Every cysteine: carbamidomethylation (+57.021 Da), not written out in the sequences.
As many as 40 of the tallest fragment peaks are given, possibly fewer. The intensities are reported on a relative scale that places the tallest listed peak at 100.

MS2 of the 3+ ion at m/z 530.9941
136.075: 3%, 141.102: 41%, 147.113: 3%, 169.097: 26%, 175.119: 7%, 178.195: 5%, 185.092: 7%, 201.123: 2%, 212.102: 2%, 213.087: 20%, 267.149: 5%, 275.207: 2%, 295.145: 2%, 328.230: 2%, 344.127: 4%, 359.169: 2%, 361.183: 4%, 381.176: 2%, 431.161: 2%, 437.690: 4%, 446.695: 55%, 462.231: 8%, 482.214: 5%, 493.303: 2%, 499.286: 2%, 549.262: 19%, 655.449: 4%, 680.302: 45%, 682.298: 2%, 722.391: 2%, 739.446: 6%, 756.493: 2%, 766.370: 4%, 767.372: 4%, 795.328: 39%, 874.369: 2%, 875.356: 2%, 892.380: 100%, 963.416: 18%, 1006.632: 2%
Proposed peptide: IPNFLHLTPVAIKK
Estimated probability: 90%
Runners-up: none
Formula: C77H127N19O17
Monoisotopic mass: 1589.9657 Da
Precursor mass error: -3.3 ppm
Matched intensity: 5%
Cleavages seen: 7 of 13
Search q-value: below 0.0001
Taxon: Homo sapiens
Annotated peaks:
136.075: 3% [none], 141.102: 41% [none], 147.113: 3% [y1], 169.097: 26% [none], 175.119: 7% [none], 178.195: 5% [none], 185.092: 7% [none], 201.123: 2% [none], 212.102: 2% [none], 213.087: 20% [none], 267.149: 5% [none], 275.207: 2% [y2], 295.145: 2% [none], 328.230: 2% [y6++], 344.127: 4% [none], 359.169: 2% [none], 361.183: 4% [none], 381.176: 2% [none], 431.161: 2% [none], 437.690: 4% [none], 446.695: 55% [none], 462.231: 8% [none], 482.214: 5% [none], 493.303: 2% [y13+++], 499.286: 2% [none], 549.262: 19% [none], 655.449: 4% [y6], 680.302: 45% [none], 682.298: 2% [none], 722.391: 2% [b6], 739.446: 6% [y13++], 756.493: 2% [y7], 766.370: 4% [none], 767.372: 4% [none], 795.328: 39% [none], 874.369: 2% [none], 875.356: 2% [none], 892.380: 100% [none], 963.416: 18% [none], 1006.632: 2% [y9]

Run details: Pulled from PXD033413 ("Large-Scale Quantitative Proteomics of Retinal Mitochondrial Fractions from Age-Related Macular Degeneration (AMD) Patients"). Species of origin: Homo sapiens. The sample: material: retinal pigment epithelium, organelle-enriched fraction; clinical group: no AMD (Minnesota Grading System stage 1). Protein digestion was performed with trypsin. Which instrument? Orbitrap Fusion Lumos.